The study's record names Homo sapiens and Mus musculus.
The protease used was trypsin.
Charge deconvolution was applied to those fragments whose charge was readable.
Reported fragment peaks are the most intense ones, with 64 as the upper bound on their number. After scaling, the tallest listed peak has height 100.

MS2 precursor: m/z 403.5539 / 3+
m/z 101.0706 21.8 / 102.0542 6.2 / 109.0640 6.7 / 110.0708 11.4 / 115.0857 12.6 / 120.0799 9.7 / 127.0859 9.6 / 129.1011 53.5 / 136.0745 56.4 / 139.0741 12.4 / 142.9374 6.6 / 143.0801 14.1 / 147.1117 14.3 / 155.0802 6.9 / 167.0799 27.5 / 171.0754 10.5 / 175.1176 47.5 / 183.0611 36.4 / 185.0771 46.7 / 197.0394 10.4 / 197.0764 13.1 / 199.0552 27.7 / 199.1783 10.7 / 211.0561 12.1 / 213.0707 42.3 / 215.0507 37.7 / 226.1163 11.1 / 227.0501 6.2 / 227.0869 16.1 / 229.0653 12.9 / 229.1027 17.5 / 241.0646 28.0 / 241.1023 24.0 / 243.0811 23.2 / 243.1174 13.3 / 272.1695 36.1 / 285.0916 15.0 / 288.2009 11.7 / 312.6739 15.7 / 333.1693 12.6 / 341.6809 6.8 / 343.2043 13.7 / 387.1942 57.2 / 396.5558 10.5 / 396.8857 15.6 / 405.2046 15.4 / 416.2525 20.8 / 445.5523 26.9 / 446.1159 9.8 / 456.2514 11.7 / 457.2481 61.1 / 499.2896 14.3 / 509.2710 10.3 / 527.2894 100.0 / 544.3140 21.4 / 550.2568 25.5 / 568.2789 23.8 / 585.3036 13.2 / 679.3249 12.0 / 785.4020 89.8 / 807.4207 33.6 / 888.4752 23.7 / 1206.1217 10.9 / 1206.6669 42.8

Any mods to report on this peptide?
No modification to report.

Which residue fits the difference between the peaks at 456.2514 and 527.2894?
Observed difference: 71.0380. Matching residue: alanine (A). Residue mass: 71.0371.

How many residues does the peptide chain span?
It contains 11 residues.

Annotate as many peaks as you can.
  101.0706 immonium Q
  102.0542 immonium E
  127.0859 b2-NH3++
  175.1176 y1
  272.1695 y2
  312.6739 b6++
  333.1693 y6-NH3++
  341.6809 y6++
  343.2043 y3
  456.2514 b4
  457.2481 y4
  527.2894 b5
  568.2789 y5-NH3
  585.3036 y5

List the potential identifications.
  LRGEAPQNAPR: confident, 99%

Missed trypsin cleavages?
The peptide has 1, after R2.

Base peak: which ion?
For m/z 527.2894, the assignment is b5: the first 5 residues (LRGEA), charge 1+.